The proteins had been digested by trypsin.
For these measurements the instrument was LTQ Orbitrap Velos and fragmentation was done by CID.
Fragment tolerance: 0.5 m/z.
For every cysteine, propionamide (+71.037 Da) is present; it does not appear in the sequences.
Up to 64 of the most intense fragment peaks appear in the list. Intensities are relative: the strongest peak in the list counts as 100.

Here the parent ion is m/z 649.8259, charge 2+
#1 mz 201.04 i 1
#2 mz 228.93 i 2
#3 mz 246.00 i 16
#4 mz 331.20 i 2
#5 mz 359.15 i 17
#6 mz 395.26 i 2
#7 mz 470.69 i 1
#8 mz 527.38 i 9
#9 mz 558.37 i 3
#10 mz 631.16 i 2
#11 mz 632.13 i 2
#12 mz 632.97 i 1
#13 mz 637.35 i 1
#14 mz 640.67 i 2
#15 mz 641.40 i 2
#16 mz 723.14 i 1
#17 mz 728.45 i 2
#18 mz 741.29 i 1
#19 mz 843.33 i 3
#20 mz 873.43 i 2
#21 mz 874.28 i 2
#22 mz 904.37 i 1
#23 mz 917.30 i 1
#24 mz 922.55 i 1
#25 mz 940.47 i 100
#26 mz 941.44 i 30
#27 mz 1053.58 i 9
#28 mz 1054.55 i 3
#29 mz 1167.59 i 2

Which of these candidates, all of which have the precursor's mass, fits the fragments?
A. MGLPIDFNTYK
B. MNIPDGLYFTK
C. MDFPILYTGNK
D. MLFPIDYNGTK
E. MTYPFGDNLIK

The answer is B. The counts of b and y ions that match are 1 for A, 13 for B, 1 for C, 3 for D and 2 for E.

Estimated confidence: 99%
Fragment ions: y3 +FTK 395.26, y4 +Y 558.37, y6 +GL 728.45, y7 +D 843.33, y8 +P 940.47, y9 +I 1053.58, y9^2 527.38, b2 +MN 246.00, b3 +I 359.15, b8 904.37, b2-17 228.93, a3 331.20, p-18^2 640.67, y8 M+1 941.44, y9 M+1 1054.55